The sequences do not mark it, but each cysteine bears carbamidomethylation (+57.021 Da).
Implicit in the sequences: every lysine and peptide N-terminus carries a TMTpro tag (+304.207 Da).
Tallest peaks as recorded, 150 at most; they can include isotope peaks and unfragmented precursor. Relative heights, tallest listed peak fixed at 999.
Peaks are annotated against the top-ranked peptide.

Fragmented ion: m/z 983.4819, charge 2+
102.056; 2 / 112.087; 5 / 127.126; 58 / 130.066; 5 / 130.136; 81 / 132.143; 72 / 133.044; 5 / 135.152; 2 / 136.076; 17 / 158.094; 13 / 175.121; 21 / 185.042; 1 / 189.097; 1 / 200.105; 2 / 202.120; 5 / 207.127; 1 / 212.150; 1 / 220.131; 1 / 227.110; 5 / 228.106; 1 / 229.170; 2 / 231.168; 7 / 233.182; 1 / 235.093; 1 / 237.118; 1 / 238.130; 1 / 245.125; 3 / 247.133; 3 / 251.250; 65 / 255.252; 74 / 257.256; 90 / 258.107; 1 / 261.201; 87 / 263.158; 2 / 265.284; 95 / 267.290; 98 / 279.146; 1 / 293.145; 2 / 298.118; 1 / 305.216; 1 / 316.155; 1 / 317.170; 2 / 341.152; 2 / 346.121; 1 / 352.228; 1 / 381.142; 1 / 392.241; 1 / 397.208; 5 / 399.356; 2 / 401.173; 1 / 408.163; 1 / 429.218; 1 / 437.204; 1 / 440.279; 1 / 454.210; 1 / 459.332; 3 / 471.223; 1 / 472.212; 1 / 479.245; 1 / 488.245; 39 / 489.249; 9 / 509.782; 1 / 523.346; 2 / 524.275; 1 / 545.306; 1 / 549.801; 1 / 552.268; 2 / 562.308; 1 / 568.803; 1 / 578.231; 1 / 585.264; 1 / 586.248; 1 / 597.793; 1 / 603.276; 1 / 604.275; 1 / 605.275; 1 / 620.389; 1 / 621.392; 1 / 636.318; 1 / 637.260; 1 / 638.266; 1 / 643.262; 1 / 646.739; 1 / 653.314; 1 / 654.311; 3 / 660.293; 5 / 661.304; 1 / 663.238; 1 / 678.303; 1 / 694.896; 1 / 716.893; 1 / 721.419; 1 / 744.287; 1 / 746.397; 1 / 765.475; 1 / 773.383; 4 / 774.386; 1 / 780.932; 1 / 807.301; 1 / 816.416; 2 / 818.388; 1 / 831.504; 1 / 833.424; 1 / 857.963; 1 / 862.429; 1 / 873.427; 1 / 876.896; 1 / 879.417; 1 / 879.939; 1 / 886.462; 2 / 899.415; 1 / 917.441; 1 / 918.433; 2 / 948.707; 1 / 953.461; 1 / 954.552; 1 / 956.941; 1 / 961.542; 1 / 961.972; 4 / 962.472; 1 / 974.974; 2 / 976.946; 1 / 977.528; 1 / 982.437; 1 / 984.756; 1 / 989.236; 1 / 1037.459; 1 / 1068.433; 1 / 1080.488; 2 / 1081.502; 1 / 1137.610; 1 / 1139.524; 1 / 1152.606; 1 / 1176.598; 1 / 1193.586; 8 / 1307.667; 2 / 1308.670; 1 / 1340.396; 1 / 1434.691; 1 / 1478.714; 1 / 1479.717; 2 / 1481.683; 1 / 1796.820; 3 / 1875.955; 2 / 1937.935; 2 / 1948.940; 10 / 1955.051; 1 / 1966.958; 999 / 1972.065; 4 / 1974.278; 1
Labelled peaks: 175.12 y1 +R, 488.25 y4 +PES, 603.28 y5 +D, 660.29 y6 +G, 773.38 y7 +L, 886.46 y8 +L, 392.24 b1 +S, 552.27 b2 +C, 653.31 b3 +T, 917.44 b5 +YT, 1080.49 b6 +Y, 1193.59 b7 +L, 1478.71 b10 +LGD, 158.09 y1-NH3, 245.13 y2-NH3, 471.22 y4-NH3, 585.26 y5-H2O, 586.25 y5-NH3, 643.26 y6-NH3, 899.42 b5-H2O, 524.28 a2, 974.97 p-NH3^2, 102.06 imm E, 112.09 imm R-NH3, 133.04 imm C(cam), 136.08 imm Y, 305.22 intact tag, 127.13 tag reporter, 130.14 tag reporter, 132.14 tag reporter, 135.15 tag reporter, 489.25 y4 M+1, 774.39 y7 M+1, 1479.72 b10 M+1
Best hit: SCTYTYLLGDPESR
Probability: 60%
Other candidates: other (prob. 40%)
Precursor neutral mass: 1964.949 Da

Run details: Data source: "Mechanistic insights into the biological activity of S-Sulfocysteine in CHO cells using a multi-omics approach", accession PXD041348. organism=Cricetulus griseus. Proteolytic enzyme: trypsin. MS/MS acquired on timsTOF Pro.